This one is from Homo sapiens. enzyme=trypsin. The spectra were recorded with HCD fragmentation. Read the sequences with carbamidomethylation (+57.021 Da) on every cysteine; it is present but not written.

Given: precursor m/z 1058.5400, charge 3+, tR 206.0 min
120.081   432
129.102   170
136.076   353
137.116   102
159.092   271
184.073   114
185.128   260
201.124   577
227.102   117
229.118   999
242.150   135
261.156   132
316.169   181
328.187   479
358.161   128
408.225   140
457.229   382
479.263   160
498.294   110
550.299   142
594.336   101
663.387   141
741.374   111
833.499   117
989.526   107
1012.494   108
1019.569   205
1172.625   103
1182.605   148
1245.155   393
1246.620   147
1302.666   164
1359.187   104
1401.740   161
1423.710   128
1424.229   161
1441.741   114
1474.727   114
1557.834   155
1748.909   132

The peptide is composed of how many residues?
The peptide has 29 residues.

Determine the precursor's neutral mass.
It comes to 3172.598 Da, via (m/z − 1.00728) × 3.

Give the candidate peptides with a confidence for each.
DLVELDPEVEGTKPSATEMIWAVLAAFNK
Confidence: 99%

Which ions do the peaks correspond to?
ion	m/z
F immonium	120.081
y1-18	129.102
W immonium	159.092
int LA	185.128
a2	201.124
int PE	227.102
b2	229.118
y2	261.156
b3	328.187
int ELD	358.161
y3	408.225
b4	457.229
y4	479.263
y5	550.299
y6	663.387
y8	833.499
y18(2+)	989.526
b19-18(2+)	1012.494
y9	1019.569
y23(2+)	1245.155
y24(2+)	1302.666
y25(2+)	1359.187
y26(2+)	1423.710
y16	1748.909